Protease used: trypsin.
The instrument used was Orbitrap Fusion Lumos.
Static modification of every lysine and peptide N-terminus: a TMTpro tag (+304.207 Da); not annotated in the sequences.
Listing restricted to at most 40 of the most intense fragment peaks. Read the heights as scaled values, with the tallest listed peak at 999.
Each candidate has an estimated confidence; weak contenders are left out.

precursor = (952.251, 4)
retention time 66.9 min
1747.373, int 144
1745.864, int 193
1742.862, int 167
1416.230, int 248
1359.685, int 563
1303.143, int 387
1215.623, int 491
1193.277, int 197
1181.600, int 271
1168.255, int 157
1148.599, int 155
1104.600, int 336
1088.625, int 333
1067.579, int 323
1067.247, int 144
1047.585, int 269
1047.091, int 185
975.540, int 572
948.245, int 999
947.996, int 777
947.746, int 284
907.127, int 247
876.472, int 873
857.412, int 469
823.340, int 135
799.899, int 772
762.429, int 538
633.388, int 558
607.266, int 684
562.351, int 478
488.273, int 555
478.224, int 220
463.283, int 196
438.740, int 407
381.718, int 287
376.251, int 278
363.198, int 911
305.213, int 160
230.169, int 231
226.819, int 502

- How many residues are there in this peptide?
  27 amino acid residues.

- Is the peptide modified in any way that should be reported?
  Reportable modification: yes; deamidation on Q5.

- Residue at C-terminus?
  Arginine (R).

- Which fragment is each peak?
  whole tag 305.21
y3 363.20
b1 376.25
b2 463.28
y4 478.22
b3 562.35
y5 607.27
b4 633.39
b5 762.43
y12^2+ 799.90
y7 823.34
y13^2+ 857.41
b6 876.47
prec-H2O^4+ 947.75
prec-NH3^4+ 948.00
prec-NH3^4+ M+1 948.25
b7 975.54
b14^2+ 1047.09
b14^2+ M+1 1047.59
b22^3+ 1067.25
b22^3+ M+1 1067.58
b8 1088.63
b15^2+ 1104.60
b24^3+ 1148.60
y16^2+ 1181.60
y18^2+ 1303.14
y19^2+ 1359.69
y20^2+ 1416.23

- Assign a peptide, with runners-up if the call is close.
  ASVAQ(deam)NVILNETKDDATGNKTDEDSTR
Probability correct: 98%

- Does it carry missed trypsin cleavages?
  No cut occurred after K13 and K20, so the count is 2.

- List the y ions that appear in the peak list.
  y3, y4, y5, y7, y12, y13, y16, y18, y19 and y20.

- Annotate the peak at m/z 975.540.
  The ion b7 gives the peak at m/z 975.540; it corresponds to the first 7 residues (ASVAQNV), charge 1+.